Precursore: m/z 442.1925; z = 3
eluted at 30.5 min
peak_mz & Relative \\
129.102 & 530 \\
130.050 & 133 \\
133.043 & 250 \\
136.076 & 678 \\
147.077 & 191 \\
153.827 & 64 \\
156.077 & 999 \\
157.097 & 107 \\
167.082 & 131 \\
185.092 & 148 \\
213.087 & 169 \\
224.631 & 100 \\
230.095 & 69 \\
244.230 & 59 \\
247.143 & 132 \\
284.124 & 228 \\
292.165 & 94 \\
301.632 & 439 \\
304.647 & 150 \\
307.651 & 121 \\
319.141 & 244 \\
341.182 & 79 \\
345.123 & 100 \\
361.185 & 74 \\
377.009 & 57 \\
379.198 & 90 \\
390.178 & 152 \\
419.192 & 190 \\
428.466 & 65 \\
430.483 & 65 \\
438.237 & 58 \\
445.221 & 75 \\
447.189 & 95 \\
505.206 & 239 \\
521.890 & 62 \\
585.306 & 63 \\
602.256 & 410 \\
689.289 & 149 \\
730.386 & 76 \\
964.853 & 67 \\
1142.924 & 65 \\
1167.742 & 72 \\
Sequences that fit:
* YKSPC(cam)SPDAYH | confident
PTMs: carbamidomethylation on C5; Formula: C58H81N15O19S; Theoretical neutral mass: 1323.5554 Da; Error: +0.2 ppm; Explained intensity: 65%; Bonds covered: 8 of 10; Precursor neutral mass: 1323.556 Da
Assigned peaks:
| m/z | ion |
|---|---|
| 156.077 | y1 |
| 319.141 | y2 |
| 390.178 | y3 |
| 505.206 | y4 |
| 602.256 | y5 |
| 301.632 | y5++ |
| 689.289 | y6 |
| 292.165 | b2 |
| 379.198 | b3 |
| 361.185 | b3-H2O |
| 157.097 | internal SP-CO |
| 167.082 | internal SP-H2O |
| 185.092 | internal SP |
| 213.087 | internal PD |
| 284.124 | internal PDA |
| 345.123 | internal SPC(cam) |
| 447.189 | internal PDAY |
| 133.043 | imm C(cam) |
| 136.076 | imm Y |

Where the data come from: The protease used was Asp-N. Note that the data were acquired on Orbitrap Exploris 480 with HCD fragmentation.